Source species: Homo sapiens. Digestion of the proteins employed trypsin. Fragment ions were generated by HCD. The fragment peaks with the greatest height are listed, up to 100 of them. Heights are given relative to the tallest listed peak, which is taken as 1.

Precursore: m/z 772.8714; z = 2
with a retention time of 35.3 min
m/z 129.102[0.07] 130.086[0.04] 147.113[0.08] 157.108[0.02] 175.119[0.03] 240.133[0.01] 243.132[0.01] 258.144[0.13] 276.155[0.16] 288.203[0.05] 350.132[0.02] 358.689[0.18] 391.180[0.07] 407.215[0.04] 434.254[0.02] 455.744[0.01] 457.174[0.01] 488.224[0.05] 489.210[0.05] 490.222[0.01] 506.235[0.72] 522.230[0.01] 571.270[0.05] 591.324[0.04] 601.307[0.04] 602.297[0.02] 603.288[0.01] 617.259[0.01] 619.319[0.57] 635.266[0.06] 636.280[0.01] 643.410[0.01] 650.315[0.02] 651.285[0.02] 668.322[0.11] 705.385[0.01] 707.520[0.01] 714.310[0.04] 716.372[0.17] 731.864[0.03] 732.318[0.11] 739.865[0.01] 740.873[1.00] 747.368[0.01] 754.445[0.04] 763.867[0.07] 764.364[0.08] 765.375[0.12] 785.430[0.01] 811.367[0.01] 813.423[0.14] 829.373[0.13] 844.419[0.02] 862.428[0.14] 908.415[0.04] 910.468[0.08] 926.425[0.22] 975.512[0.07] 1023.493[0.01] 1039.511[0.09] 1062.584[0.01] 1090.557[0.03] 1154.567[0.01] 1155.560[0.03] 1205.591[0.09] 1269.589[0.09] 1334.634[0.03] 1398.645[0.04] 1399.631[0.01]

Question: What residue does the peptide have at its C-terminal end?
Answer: Lysine (K)

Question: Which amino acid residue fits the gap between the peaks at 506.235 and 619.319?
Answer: The residue mass of leucine or isoleucine (L/I) is 113.084, which matches the gap of 113.084.

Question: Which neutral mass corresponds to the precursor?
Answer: 1543.728 Da; that is (m/z − 1.00728) times 2.

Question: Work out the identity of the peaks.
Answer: 147.11 y1 | 276.16 y2 | 391.18 y3 | 635.27 y5 | 732.32 y6 | 829.37 y7 | 926.43 y8 | 1039.51 y9 | 506.24 b4 | 619.32 b5 | 716.37 b6 | 358.69 b6++ | 813.42 b7 | 407.22 b7++ | 910.47 b8 | 455.74 b8++ | 1154.57 b10 | 1269.59 b11 | 1398.65 b12 | 129.10 y1-H2O | 130.09 y1-NH3 | 258.14 y2-H2O | 571.27 y5-CH4SO | 617.26 y5-H2O | 668.32 y6-CH4SO | 714.31 y6-H2O | 765.38 y7-CH4SO | 811.37 y7-H2O | 862.43 y8-CH4SO | 908.42 y8-H2O | 975.51 y9-CH4SO | 488.22 b4-H2O | 489.21 b4-NH3 | 601.31 b5-H2O | 602.30 b5-NH3 | 1205.59 b11-CH4SO | 1334.63 b12-CH4SO | 591.32 a5 | 785.43 a7 | 740.87 precursor-CH4SO++ | 763.87 precursor-H2O++ | 764.36 precursor-NH3++ | 350.13 internal SFD | 457.17 internal PPM[Oxidation]D

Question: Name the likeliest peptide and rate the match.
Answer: RSFDIPPPPM[Oxidation]DEK
Confidence: secure

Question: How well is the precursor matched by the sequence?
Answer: Compared with the calculated m/z (772.8743), the error amounts to -3.8 ppm.